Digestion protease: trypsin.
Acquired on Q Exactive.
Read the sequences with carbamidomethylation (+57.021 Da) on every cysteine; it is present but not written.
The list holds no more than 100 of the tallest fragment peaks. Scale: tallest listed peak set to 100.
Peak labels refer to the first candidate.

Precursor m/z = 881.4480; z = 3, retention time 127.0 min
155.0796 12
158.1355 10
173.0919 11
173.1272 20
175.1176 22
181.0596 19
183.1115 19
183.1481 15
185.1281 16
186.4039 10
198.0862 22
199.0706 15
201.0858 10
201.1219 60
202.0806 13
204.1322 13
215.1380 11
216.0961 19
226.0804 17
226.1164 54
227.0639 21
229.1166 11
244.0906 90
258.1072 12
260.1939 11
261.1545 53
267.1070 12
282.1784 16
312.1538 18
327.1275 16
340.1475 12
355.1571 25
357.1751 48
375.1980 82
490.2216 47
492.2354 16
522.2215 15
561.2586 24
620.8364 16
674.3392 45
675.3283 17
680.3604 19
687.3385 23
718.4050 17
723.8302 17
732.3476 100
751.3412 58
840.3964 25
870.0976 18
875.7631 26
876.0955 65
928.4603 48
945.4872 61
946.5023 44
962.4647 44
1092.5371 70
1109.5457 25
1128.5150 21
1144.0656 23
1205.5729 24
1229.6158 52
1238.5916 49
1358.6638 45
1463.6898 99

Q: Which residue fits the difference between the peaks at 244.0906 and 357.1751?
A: A gap of 113.0845 fits leucine or isoleucine (L/I), residue mass 113.0841.

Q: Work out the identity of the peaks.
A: 204.1322: y2 | 261.1545: y3 | 375.1980: y4 | 490.2216: y5 | 561.2586: y6 | 674.3392: y7 | 945.4872: y10 | 1229.6158: y12 | 1358.6638: y13 | 928.4603: y18++ | 244.0906: b2 | 357.1751: b3 | 226.0804: b2-H2O | 227.0639: b2-NH3 | 340.1475: b3-NH3 | 840.3964: b15-H2O++ | 216.0961: a2 | 875.7631: p-NH3+++ | 876.0955: p-NH3+++ M+1

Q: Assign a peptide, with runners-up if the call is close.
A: QDLSNTQAEALIEHFGTILADNGGK [probable]

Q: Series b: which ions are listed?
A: b2 and b3.